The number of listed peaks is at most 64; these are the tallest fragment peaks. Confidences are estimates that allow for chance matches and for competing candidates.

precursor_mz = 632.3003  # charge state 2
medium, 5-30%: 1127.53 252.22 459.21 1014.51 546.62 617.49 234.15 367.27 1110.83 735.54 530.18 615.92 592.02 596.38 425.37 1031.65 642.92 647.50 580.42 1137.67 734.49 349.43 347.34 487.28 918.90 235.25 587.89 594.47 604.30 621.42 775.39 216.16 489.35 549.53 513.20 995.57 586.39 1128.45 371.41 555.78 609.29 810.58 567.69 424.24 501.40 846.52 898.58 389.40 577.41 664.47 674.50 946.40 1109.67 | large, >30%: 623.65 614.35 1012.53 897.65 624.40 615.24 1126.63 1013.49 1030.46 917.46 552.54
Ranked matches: {"HNDYSTGAAISK": "near certain"}
Error: -2.4 ppm; Share of listed intensity explained: 52%; Bonds covered: 10 of 11; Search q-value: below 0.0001; Observed mass: 1262.586 Da; Stretches of unproven order: S11-K12
Peaks accounted for: 347.34 y3; 489.35 y5; 546.62 y6; 647.50 y7; 734.49 y8; 897.65 y9; 1012.53 y10; 1126.63 y11; 252.22 b2; 367.27 b3; 530.18 b4; 617.49 b5; 775.39 b7; 846.52 b8; 917.46 b9; 1030.46 b10; 216.16 y2-H2O; 995.57 y10-NH3; 1109.67 y11-NH3; 513.20 b4-NH3; 234.15 y2 or b2-H2O; 623.65 parent-H2O++; 898.58 y9 iso1; 1013.49 y10 iso1; 1031.65 b10 iso1; 1127.53 y11 iso1

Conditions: Species listed for the study: Bathymodiolus thermophilus and Bathymodiolus azoricus. Sample conditions: material: gill tissue. Proteolysis was carried out with trypsin. Expect fragment mass errors of up to 0.5 m/z.